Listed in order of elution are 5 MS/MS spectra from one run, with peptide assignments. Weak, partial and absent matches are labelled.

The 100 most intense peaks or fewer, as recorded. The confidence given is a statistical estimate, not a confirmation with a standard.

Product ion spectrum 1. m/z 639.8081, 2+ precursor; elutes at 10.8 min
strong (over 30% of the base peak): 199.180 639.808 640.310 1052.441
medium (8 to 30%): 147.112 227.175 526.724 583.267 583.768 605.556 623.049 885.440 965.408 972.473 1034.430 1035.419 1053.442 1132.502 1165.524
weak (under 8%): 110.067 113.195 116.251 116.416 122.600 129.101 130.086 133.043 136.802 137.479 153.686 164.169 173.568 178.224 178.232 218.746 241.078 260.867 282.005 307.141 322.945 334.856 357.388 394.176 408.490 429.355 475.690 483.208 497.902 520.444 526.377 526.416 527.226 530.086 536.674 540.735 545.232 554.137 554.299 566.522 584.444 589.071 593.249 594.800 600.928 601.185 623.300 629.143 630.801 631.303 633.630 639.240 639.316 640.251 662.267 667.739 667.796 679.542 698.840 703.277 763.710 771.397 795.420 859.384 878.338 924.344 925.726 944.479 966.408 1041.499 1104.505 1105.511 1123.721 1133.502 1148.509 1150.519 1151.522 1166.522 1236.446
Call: IISN[+0.9840]RGENSC[+57.0215]K - medium, 75%; alternatively IISNRGEN[+0.9840]SC[+57.0215]K - very low, 10%; alternatively another sequence or form - very low, 15%
The site of the modification is ambiguous.
Peak labels for the leading candidate:
y1	147.112
y2	307.141
y3	394.176
y8	965.408
y8^2	483.208
y9	1052.441
y9^2	526.724
y10	1165.524
y10^2	583.267
b2	227.175
b7	771.397
b8	885.440
b9	972.473
b10	1132.502
y1-H2O	129.101
y1-NH3	130.086
y9-H2O	1034.430
y9-NH3	1035.419
a2	199.180
a9	944.479
a10	1104.505
prec-H2O^2	630.801
prec^2	639.808
imm C(cam)	133.043
y9^2+i	527.226
y10^2+i	583.768
prec-H2O^2+i	631.303
prec^2+i	640.310
y8+i	966.408
y9+i	1053.442
a10+i	1105.511
b10+i	1133.502
y10+i	1166.522

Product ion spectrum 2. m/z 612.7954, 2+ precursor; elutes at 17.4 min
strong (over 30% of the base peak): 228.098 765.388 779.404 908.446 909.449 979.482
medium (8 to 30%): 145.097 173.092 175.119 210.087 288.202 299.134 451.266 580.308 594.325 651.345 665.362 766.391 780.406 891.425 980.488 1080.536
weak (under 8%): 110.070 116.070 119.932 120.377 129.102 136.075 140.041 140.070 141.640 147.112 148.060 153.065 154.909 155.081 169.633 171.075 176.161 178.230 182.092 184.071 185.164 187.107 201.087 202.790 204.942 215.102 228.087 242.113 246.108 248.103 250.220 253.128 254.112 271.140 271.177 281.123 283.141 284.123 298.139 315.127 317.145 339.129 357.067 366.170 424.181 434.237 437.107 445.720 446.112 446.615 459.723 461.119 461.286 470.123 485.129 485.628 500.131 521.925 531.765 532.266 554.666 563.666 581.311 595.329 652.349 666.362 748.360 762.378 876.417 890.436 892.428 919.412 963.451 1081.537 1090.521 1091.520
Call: GSTAE[+14.0157]NAEYLR - medium, 65%; alternatively GSTAENAE[+14.0157]YLR - very low, 20%
The site of the modification is ambiguous.
Peak labels for the leading candidate:
y1	175.119
y2	288.202
y3	451.266
y4	580.308
y5	651.345
y6	765.388
y7	908.446
y8	979.482
y9	1080.536
b3	246.108
b4	317.145
y2-NH3	271.177
y3-NH3	434.237
y6-NH3	748.360
y7-H2O	890.436
y7-NH3	891.425
y7-H2O^2	445.720
y9-H2O^2	531.765
b3-H2O	228.098
b4-H2O	299.134
int. TA-CO	145.097
int. TA-H2O	155.081
int. TA	173.092
int. AE[+14.0157]-CO	187.107
int. AE	201.087
int. AE[+14.0157]	215.102
int. NAE	315.127
imm Y	136.075
y9-H2O^2+i	532.266
y4+i	581.311
y5+i	652.349
y6+i	766.391
y7-NH3+i	892.428
y7+i	909.449
y8+i	980.488
y9+i	1081.537

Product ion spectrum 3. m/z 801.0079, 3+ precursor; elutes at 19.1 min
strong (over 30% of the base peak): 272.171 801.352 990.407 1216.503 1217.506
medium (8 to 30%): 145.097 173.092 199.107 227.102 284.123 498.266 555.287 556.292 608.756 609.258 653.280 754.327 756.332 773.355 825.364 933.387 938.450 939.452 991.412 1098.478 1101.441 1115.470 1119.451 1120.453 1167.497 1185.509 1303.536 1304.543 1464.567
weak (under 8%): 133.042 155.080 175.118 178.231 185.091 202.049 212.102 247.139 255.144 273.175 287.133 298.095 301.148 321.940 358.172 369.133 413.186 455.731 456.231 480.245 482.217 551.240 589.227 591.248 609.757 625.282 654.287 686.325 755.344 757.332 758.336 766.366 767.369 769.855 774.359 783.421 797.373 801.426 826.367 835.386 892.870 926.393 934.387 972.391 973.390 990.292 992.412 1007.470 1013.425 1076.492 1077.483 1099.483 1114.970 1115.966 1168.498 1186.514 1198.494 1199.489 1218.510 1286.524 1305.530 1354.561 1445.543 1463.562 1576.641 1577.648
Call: ATGQVC[+57.0215]HALC[+57.0215]SPEGC[+57.0215]W[+31.9898]GPEPR - fairly high, 90%
Peak labels:
y1	175.118
y2	272.171
y4	498.266
y5	555.287
y6	773.355
y7	933.387
y8	990.407
y9	1119.451
y10	1216.503
y10^2	608.756
y11	1303.536
y12	1463.562
y13	1576.641
y15^2	892.870
y19^2	1114.970
b2	173.092
b4	358.172
b7	754.327
b8	825.364
b8^2	413.186
b9	938.450
b10	1098.478
b11	1185.509
y2-NH3	255.144
y6-H2O	755.344
y6-NH3	756.332
y8-H2O	972.391
y8-NH3	973.390
y9-H2O	1101.441
y10-H2O	1198.494
y12-H2O	1445.543
y17-H2O^2	1013.425
b2-H2O	155.080
b3-H2O	212.102
b11-H2O	1167.497
a2	145.097
a8	797.373
int. SP	185.091
int. PE-CO	199.107
int. PE	227.102
int. PEG	284.123
int. TGQ	287.133
int. C[+57.0215]H	298.095
int. C[+57.0215]HA	369.133
int. C[+57.0215]HAL	482.217
imm C(cam)	133.042
y2+i	273.175
y5+i	556.292
y10^2+i	609.258
y10^2+2i	609.757
y6-NH3+i	757.332
y6-NH3+2i	758.336
y6+i	774.359
b8+i	826.367
y7+i	934.387
b9+i	939.452
y8+i	991.412
y8+2i	992.412
b10+i	1099.483
y9+i	1120.453
b11-H2O+i	1168.498
b11+i	1186.514
y10-H2O+i	1199.489
y10+i	1217.506
y10+2i	1218.510
y11+i	1304.543
y12+i	1464.567
y13+i	1577.648

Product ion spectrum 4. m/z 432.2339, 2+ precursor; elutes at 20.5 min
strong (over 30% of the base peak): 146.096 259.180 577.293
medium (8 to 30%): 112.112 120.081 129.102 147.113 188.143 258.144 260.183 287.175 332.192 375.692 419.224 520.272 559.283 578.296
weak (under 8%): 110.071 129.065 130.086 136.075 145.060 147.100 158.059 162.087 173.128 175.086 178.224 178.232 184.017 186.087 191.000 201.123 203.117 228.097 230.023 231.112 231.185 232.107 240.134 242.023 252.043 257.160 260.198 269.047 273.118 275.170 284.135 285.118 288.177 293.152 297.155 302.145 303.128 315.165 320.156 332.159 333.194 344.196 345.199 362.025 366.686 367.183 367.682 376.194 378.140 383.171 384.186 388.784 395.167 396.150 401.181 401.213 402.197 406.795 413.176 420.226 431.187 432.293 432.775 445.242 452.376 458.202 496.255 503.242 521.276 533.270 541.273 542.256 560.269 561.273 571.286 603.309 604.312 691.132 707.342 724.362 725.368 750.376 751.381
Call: [+26.0157]-LFGTSGQK - medium, 80%; alternatively another sequence or form - very low, 20%
Peak labels:
y1	147.113
y2	275.170
y3	332.192
y4	419.224
y5	520.272
y6	577.293
y7	724.362
b2	287.175
b3	344.196
b4	445.242
y1-H2O	129.102
y1-NH3	130.086
y2-H2O	257.160
y2-NH3	258.144
y3-NH3	315.165
y4-H2O	401.213
y4-NH3	402.197
y5-NH3	503.242
y6-H2O	559.283
y6-NH3	560.269
b6-H2O	571.286
a1	112.112
a2	259.180
int. SG	145.060
int. GQ	186.087
int. SGQ	273.118
int. GTSG	303.128
imm F	120.081
a2+i	260.183
b2+i	288.177
y3+i	333.194
b3+i	345.199
y4+i	420.226
y5+i	521.276
y6-NH3+i	561.273
y6+i	578.296
y7+i	725.368

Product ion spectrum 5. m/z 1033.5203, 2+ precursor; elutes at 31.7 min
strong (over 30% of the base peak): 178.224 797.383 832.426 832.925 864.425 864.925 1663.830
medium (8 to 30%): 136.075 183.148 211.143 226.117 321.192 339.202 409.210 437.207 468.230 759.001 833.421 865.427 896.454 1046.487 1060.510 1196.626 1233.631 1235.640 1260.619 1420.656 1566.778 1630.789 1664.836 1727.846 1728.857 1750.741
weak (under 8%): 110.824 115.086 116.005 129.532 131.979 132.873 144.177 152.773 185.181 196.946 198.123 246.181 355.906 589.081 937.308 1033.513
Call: LPQPPIC[+57.0215]TIDVYM[+15.9949]IM[+31.9898]VK - fairly high, 90%
Peak labels:
y2	246.181
y3	409.210
y8	1046.487
y10	1260.619
y11	1420.656
y13	1630.789
y14	1727.846
y14^2	864.425
b2	211.143
b3	339.202
y10-CH4SO	1196.626
y14-CH4SO^2	832.426
b3-H2O	321.192
a2	183.148
int. PPIC[+57.0215]	468.230
imm Y	136.075
y14-CH4SO^2+i	832.925
y14-CH4SO^2+2i	833.421
y14^2+i	864.925
y14^2+2i	865.427
y14+i	1728.857

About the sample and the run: Species: Homo sapiens. Conditions of this sample: material: EGFR immunoprecipitate from colorectal cancer cells (in-gel digest); extract: EGFR immunoprecipitation, ~170 kDa gel band. The enzyme used for digestion was trypsin. Measured on Orbitrap Fusion (HCD).